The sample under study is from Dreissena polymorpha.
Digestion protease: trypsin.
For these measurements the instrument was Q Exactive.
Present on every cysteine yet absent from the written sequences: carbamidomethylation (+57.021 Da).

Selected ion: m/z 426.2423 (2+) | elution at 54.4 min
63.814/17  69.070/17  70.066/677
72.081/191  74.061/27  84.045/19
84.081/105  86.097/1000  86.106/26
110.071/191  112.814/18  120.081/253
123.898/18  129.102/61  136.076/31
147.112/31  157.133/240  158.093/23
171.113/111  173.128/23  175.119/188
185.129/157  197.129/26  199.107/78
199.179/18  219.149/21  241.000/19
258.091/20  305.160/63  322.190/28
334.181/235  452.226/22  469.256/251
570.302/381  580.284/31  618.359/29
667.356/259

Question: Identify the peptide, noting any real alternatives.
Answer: IAPTFFR [very strong]

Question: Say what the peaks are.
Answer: 70.07 [Imm-P], 74.06 [Imm-T], 86.10 [Imm-L/I], 120.08 [Imm-F], 157.13 [a2], 158.09 [y1-NH3], 171.11 [int(PT-CO)], 175.12 [y1], 185.13 [b2], 199.11 [int(PT)], 305.16 [y2-NH3], 322.19 [y2], 334.18 [y5^2+], 452.23 [y3-NH3], 469.26 [y3], 570.30 [y4], 667.36 [y5]

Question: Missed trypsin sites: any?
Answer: Count: 0.

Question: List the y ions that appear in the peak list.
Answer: y1, y2, y3, y4 and y5.